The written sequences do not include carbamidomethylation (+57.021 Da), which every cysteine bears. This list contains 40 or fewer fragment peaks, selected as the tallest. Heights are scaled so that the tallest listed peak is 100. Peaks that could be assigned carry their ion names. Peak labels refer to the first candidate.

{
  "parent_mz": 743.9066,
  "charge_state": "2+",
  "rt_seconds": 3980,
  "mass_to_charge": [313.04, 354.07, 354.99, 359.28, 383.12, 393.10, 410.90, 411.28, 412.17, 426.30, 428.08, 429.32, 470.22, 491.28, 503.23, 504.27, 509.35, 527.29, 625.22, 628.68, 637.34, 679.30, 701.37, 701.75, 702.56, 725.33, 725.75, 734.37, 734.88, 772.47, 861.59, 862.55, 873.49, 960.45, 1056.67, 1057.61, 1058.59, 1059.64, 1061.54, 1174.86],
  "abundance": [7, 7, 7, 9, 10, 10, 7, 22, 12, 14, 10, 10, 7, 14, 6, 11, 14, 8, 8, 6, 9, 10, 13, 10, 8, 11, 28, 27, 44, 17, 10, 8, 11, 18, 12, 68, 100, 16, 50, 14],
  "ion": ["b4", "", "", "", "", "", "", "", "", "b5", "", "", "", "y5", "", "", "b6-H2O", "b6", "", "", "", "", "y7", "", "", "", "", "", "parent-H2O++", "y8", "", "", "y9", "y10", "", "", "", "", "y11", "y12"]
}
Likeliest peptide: PGSALTSTAPIGSSLK (prob. 90%)
Calculated mass: 1485.8039 Da | Mass error: -3.5 ppm | Intensity explained: 33% | Source protein: 6-phosphofructo-2-kinase domain-containing protein (AB1Y20_020485, A0AB34JXP8) | Location: 2-17 | Species: Prymnesium parvum | Precursor neutral mass: 1485.799 Da | Stretches of unproven order: P1-A4, P10-I11, G12-K16

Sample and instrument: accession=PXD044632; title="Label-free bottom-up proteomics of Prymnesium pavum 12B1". Source organism: Prymnesium parvum. Lyophilized cells lysed in urea/SDS buffer, sonicated, reduced (DTT), alkylated (IAA), trypsin digested; nanoLC C18 (150 mm) 183-min gradient, Orbitrap Fusion positive mode, data-dependent HCD with ion-trap MS2. Sample conditions: strain: 12B1; material: lyophilized cell pellet; extract: tryptic peptides (urea/SDS lysate). Peptides were produced with trypsin as the protease. The mass spectrometer used was Orbitrap Fusion, with CID as the fragmentation method. Fragments were measured at unit resolution, so match them within 0.5 m/z.